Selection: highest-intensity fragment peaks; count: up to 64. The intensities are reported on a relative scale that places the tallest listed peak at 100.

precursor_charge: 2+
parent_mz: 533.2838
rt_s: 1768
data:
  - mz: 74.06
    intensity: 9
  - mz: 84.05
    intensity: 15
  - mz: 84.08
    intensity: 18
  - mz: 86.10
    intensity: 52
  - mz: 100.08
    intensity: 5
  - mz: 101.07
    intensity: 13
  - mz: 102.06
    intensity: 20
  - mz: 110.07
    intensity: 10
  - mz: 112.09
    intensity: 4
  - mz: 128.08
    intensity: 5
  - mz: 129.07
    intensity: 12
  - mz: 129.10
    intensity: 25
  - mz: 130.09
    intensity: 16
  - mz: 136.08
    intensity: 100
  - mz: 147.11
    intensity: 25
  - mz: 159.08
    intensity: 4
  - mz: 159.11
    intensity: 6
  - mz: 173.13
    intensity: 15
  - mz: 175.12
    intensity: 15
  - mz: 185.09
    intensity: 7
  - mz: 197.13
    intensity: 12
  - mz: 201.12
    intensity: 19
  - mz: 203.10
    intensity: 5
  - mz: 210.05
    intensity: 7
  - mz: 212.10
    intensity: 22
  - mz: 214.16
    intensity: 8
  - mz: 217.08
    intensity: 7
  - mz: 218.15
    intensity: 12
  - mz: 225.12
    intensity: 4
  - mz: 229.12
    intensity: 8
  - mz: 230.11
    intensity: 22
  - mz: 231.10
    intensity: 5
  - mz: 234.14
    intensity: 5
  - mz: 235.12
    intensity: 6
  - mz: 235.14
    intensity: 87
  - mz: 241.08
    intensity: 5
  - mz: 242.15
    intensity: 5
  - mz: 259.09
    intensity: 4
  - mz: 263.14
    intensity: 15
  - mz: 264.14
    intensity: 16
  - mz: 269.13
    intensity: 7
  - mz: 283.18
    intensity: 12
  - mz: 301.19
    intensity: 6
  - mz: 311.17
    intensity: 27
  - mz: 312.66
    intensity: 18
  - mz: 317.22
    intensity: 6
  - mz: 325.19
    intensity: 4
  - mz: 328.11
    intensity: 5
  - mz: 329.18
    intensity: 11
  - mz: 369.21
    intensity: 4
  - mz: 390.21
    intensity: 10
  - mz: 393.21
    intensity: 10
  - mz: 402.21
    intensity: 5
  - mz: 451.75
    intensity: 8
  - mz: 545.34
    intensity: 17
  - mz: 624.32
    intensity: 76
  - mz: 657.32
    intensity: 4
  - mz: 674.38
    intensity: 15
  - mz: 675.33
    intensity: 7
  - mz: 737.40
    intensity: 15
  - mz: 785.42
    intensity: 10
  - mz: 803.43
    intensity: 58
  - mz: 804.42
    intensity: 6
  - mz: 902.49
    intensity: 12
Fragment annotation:
84.05  E-H2O immonium
84.08  K-NH3 immonium
86.10  L/I immonium
102.06  E immonium
112.09  R-NH3 immonium
129.10  y1-H2O
130.09  y1-NH3
136.08  Y immonium
147.11  y1
201.12  internal-VE-CO
229.12  internal-VE
231.10  internal-EE-CO
235.14  a2
241.08  internal-EE-H2O
259.09  internal-EE
263.14  b2
329.18  y5-NH3^2
393.21  y6-H2O^2
451.75  y7^2
545.34  y4
674.38  y5
785.42  y6-H2O
803.43  y6
902.49  y7
Interpretation: YVEELREK, probability 0.98
Mods: none; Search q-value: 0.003; Protein: LUC7-related splicing factor homolog (luc-7L, Q09217); Species: Caenorhabditis elegans; Precursor neutral mass: 1064.553 Da; Order taken from the database: L5-E7

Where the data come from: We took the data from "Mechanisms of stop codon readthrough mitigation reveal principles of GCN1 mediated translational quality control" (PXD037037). The study covers Caenorhabditis elegans and Homo sapiens. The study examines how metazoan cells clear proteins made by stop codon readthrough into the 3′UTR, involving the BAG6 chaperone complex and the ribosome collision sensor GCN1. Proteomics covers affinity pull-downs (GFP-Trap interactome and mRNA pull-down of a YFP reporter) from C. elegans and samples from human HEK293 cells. The digestion used trypsin. Run on Q Exactive HF, fragmented with HCD.